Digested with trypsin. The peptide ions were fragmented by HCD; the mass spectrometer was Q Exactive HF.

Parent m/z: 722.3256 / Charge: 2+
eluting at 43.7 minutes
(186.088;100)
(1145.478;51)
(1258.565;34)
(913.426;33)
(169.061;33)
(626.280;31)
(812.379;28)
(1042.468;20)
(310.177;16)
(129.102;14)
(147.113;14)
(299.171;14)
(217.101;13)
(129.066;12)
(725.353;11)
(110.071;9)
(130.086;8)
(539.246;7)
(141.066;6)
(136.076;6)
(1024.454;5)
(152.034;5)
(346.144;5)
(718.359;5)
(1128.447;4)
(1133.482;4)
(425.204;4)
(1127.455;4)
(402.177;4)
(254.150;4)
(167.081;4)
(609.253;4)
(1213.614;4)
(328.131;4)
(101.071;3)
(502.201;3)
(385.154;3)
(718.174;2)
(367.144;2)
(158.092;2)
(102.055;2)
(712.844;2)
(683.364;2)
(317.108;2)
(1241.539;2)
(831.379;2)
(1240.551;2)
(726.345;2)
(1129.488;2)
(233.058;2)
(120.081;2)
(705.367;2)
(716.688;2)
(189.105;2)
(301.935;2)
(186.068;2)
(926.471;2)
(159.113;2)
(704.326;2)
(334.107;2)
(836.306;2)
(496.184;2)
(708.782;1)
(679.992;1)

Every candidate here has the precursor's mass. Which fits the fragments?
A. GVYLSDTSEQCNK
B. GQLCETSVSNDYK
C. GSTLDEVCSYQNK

Option B, GQLCETSVSNDYK.

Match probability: 99%
Identified fragments:
147.113: y1
310.177: y2
425.204: y3
539.246: y4
626.280: y5
725.353: y6
812.379: y7
913.426: y8
1042.468: y9
1145.478: y10
1258.565: y11
186.088: b2
299.171: b3
402.177: b4
129.102: y1-18
130.086: y1-17
609.253: y5-17
1024.454: y9-18
1128.447: y10-17
1240.551: y11-18
1241.539: y11-17
169.061: b2-17
385.154: b4-17
158.092: a2
189.105: int(LC-28)
217.101: int(LC)
233.058: int(CE)
317.108: int(SND)
328.131: int(LCE-18)
334.107: int(CET)
346.144: int(LCE)
101.071: Q immonium
102.055: E immonium
136.076: Y immonium